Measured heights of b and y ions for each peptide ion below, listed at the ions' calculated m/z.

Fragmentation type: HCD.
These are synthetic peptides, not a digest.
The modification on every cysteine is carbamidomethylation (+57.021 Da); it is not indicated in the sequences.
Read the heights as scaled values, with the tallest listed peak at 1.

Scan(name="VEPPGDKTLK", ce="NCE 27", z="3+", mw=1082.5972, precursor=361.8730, peaks=[(147.113,0.096,"y1"),(181.126,0.002,"y3++"),(229.118,0.233,"b2"),(245.173,0.003,"y4++"),(260.197,0.025,"y2"),(302.687,0.001,"y5++"),(326.171,0.002,"b3"),(331.198,0.008,"y6++"),(361.245,0.028,"y3"),(379.724,0.470,"y7++"),(428.250,1.000,"y8++"),(480.245,0.001,"b5"),(489.340,0.044,"y4"),(492.772,0.002,"y9++"),(604.366,0.013,"y5"),(661.388,0.076,"y6"),(758.441,0.380,"y7")])

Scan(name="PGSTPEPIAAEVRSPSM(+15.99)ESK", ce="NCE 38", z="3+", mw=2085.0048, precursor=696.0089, peaks=[(147.113,0.203,"y1"),(155.081,1.000,"b2"),(234.145,0.507,"y2"),(242.114,0.672,"b3"),(299.131,0.116,"y5++"),(343.161,0.273,"b4"),(363.187,0.074,"y3"),(440.214,0.017,"b5"),(510.223,0.020,"y4"),(518.758,0.139,"y9++"),(569.257,0.161,"b6"),(654.317,0.222,"y12++"),(694.308,0.064,"y6"),(710.859,0.064,"y13++"),(759.385,0.861,"y14++"),(781.340,0.088,"y7"),(823.906,0.081,"y15++"),(872.433,0.179,"y16++"),(937.441,0.101,"y8"),(994.983,0.028,"y19++"),(1036.509,0.142,"y9"),(1165.552,0.117,"y10"),(1236.589,0.169,"y11"),(1307.626,0.357,"y12"),(1420.710,0.066,"y13"),(1517.763,0.106,"y14")])

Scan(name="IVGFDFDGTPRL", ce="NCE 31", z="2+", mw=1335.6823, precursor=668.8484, peaks=[(132.102,0.003,"y1"),(213.160,0.255,"b2"),(270.181,0.143,"b3"),(288.203,0.005,"y2"),(385.256,0.107,"y3"),(417.250,0.007,"b4"),(486.303,0.025,"y4"),(532.277,0.015,"b5"),(534.261,0.007,"y9++"),(543.325,0.325,"y5"),(603.301,0.007,"b11++"),(612.306,0.020,"y11++"),(658.352,0.173,"y6"),(794.372,0.003,"b7"),(805.420,0.277,"y7"),(920.447,0.322,"y8"),(1067.516,0.106,"y9"),(1124.537,1.000,"y10"),(1223.605,0.110,"y11")])

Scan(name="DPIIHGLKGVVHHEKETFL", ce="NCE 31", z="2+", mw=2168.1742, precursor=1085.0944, peaks=[(213.087,0.055,"b2"),(279.170,0.010,"y2"),(326.171,0.357,"b3"),(439.255,0.143,"b4"),(509.261,0.006,"y4"),(576.314,0.191,"b5"),(633.336,0.099,"b6"),(637.356,0.156,"y5"),(702.399,0.024,"b13++"),(746.420,0.105,"b7"),(766.398,0.095,"y6"),(766.920,0.078,"b14++"),(797.441,0.031,"y14++"),(830.968,0.164,"b15++"),(865.970,0.300,"y15++"),(874.515,0.085,"b8"),(895.489,0.127,"b16++"),(903.457,0.193,"y7"),(922.513,0.169,"y16++"),(931.536,0.028,"b9"),(946.013,0.129,"b17++"),(979.055,0.054,"y17++"),(1019.547,0.206,"b18++"),(1027.581,1.000,"y18++"),(1030.604,0.081,"b10"),(1040.516,0.133,"y8"),(1129.673,0.070,"b11"),(1139.584,0.061,"y9"),(1266.732,0.073,"b12"),(1295.674,0.113,"y11"),(1403.791,0.025,"b13"),(1423.769,0.037,"y12"),(1593.875,0.019,"y14")])

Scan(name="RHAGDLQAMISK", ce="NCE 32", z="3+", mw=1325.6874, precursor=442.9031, peaks=[(147.113,0.168,"y1"),(147.587,0.042,"b2++"),(183.106,0.075,"b3++"),(211.617,0.102,"b4++"),(234.145,0.440,"y2"),(239.638,0.008,"y4++"),(269.130,0.737,"b5++"),(275.157,0.005,"y5++"),(294.167,0.137,"b2"),(325.672,0.084,"b6++"),(339.186,0.003,"y6++"),(347.229,0.172,"y3"),(365.204,0.036,"b3"),(389.701,0.174,"b7++"),(422.226,0.072,"b4"),(425.220,0.094,"b8++"),(478.269,0.132,"y4"),(490.740,0.004,"b9++"),(537.253,1.000,"b5"),(547.282,0.004,"b10++"),(549.307,0.305,"y5"),(590.798,0.004,"b11++"),(650.337,0.210,"b6"),(677.365,0.075,"y6"),(778.395,0.037,"b7"),(790.449,0.013,"y7"),(849.433,0.035,"b8"),(905.476,0.006,"y8"),(962.498,0.005,"y9"),(980.473,0.017,"b9")])

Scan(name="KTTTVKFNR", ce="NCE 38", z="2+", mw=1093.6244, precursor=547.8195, peaks=[(175.119,1.000,"y1"),(230.150,0.044,"b2"),(289.162,0.055,"y2"),(332.200,0.034,"y5++"),(382.724,0.048,"y6++"),(433.248,0.110,"y7++"),(436.230,0.172,"y3"),(483.772,0.059,"y8++"),(531.314,0.029,"b5"),(564.325,0.320,"y4"),(663.394,0.211,"y5"),(764.441,0.275,"y6"),(865.489,0.473,"y7"),(966.537,0.457,"y8")])

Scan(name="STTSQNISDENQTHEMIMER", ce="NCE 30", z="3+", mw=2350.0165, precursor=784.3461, peaks=[(175.119,0.101,"y1"),(189.087,0.140,"b2"),(304.162,0.032,"y2"),(435.202,0.145,"y3"),(473.218,0.025,"y7++"),(548.286,0.070,"y4"),(644.792,0.086,"y10++"),(679.327,0.142,"y5"),(709.314,0.152,"y11++"),(766.827,0.191,"y12++"),(772.335,0.026,"b14++"),(808.369,0.123,"y6"),(810.343,1.000,"y13++"),(866.885,0.267,"y14++"),(923.907,0.403,"y15++"),(945.428,0.188,"y7"),(987.936,0.093,"y16++"),(1031.452,0.189,"y17++"),(1046.476,0.137,"y8"),(1081.976,0.073,"y18++"),(1174.534,0.050,"y9"),(1288.577,0.065,"y10"),(1417.620,0.027,"y11"),(1532.647,0.023,"y12"),(1619.679,0.060,"y13")])

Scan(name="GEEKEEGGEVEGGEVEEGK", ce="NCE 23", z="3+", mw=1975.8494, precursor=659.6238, peaks=[(147.113,0.009,"y1"),(187.071,0.101,"b2"),(204.134,0.077,"y2"),(316.114,0.028,"b3"),(333.177,0.076,"y3"),(345.669,0.005,"y6++"),(374.180,0.013,"y7++"),(402.690,0.042,"y8++"),(408.672,0.014,"b8++"),(444.209,0.041,"b4"),(462.219,0.147,"y4"),(467.212,0.146,"y9++"),(473.193,0.253,"b9++"),(516.746,0.204,"y10++"),(522.728,0.302,"b10++"),(561.288,0.141,"y5"),(573.251,0.099,"b5"),(581.267,0.005,"y11++"),(587.249,0.364,"b11++"),(609.778,0.004,"y12++"),(615.760,0.109,"b12++"),(638.289,0.011,"y13++"),(644.270,0.031,"b13++"),(690.330,0.065,"y6"),(702.294,0.072,"b6"),(708.792,0.072,"b14++"),(747.352,0.238,"y7"),(758.326,0.033,"b15++"),(759.316,0.068,"b7"),(804.373,1.000,"y8"),(816.337,0.055,"b8"),(822.847,0.037,"b16++"),(831.379,0.019,"y16++"),(887.369,0.044,"b17++"),(895.900,0.053,"y17++"),(933.416,0.630,"y9"),(945.380,0.701,"b9"),(1032.484,0.073,"y10"),(1044.448,0.257,"b10"),(1173.491,0.036,"b11"),(1230.512,0.009,"b12"),(1416.576,0.004,"b14")])

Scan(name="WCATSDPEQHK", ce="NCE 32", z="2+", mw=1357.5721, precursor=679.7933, peaks=[(147.113,0.112,"y1"),(284.172,0.191,"y2"),(347.117,0.380,"b2"),(412.230,0.063,"y3"),(418.154,0.106,"b3"),(541.273,0.030,"y4"),(586.754,0.063,"y10++"),(638.326,1.000,"y5"),(753.353,0.124,"y6"),(840.385,0.250,"y7"),(941.432,0.349,"y8"),(1012.469,0.720,"y9"),(1172.500,0.183,"y10")])